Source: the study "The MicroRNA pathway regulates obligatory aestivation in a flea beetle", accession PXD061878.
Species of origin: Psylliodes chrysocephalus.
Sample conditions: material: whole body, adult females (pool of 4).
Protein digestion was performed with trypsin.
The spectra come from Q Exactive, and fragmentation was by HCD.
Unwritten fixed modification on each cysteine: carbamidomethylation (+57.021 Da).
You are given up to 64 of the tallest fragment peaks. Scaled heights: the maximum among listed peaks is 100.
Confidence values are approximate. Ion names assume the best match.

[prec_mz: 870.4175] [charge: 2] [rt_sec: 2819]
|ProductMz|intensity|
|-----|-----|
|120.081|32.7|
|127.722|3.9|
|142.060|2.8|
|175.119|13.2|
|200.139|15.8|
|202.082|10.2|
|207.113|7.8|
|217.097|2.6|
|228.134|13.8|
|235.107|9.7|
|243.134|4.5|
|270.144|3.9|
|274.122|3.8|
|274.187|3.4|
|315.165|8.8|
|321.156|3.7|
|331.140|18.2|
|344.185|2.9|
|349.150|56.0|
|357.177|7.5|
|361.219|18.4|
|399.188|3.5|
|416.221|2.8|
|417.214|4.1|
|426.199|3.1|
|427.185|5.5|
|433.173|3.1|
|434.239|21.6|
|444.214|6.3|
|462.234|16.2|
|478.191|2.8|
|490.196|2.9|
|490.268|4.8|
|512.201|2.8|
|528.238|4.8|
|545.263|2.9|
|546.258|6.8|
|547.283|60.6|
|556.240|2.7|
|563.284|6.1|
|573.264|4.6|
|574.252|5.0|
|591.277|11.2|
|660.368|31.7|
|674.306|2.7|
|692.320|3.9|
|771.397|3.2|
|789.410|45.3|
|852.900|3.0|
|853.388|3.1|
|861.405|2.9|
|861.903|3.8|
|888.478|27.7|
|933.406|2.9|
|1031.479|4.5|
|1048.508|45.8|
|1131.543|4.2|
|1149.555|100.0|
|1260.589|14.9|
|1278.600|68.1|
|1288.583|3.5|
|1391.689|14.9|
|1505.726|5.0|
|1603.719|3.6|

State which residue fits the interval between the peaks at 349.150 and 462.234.
gap=113.084; residue=leucine or isoleucine (L/I); residue mass=113.084

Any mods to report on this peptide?
No reportable modification.

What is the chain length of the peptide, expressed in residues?
Its length is 15 residues.

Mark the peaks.
y1 = 175.119, y2 = 274.187, y3 = 361.219, y5 = 547.283, y6 = 660.368, y7 = 789.410, y8 = 888.478, y9 = 1048.508, y10 = 1149.555, y11 = 1278.600, y12 = 1391.689, y13 = 1505.726, b2 = 235.107, b3 = 349.150, b4 = 462.234, b5 = 591.277, b6 = 692.320, y7-H2O = 771.397, y9-NH3 = 1031.479, y10-H2O = 1131.543, y11-H2O = 1260.589, b2-H2O = 217.097, b3-H2O = 331.140, b5-H2O = 573.264, b5-NH3 = 574.252, b8-H2O = 933.406, a2 = 207.113, a3 = 321.156, a4 = 434.239, a5 = 563.284, prec-H2O^2 = 861.405, prec-NH3^2 = 861.903, internal-NL-CO = 200.139, internal-SN = 202.082, internal-NL = 228.134, internal-LE = 243.134, internal-SNL = 315.165, internal-NLE = 357.177, internal-ETCV = 490.196, imm. F = 120.081

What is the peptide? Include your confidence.
FSNLETCVEIGESVR
Match confidence: 0.99
Other possibilities: none close

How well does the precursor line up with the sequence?
The error is +0.5 ppm relative to the theoretical m/z of 870.4171.